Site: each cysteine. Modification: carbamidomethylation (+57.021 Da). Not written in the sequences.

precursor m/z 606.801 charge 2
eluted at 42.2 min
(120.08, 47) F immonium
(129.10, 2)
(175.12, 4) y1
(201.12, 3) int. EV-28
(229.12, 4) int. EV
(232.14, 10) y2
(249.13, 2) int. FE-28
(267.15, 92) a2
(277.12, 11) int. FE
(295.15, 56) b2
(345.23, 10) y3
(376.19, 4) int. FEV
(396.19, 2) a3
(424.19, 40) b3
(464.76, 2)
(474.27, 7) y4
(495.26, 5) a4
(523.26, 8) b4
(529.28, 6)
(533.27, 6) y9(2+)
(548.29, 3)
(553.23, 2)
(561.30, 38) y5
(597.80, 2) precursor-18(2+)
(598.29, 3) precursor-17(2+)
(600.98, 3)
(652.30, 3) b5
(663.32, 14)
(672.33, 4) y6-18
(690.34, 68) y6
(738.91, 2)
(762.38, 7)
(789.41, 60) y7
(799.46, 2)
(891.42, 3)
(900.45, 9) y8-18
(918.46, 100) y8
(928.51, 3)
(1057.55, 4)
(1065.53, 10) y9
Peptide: FFEVESELGR
Chance of being right: 99%
PTMs: none
Bond coverage: 9 of 9
Neutral mass: 1211.587 Da
Residues the ladder does not order: none

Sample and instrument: The material is from Homo sapiens. The peptide ions were fragmented by HCD.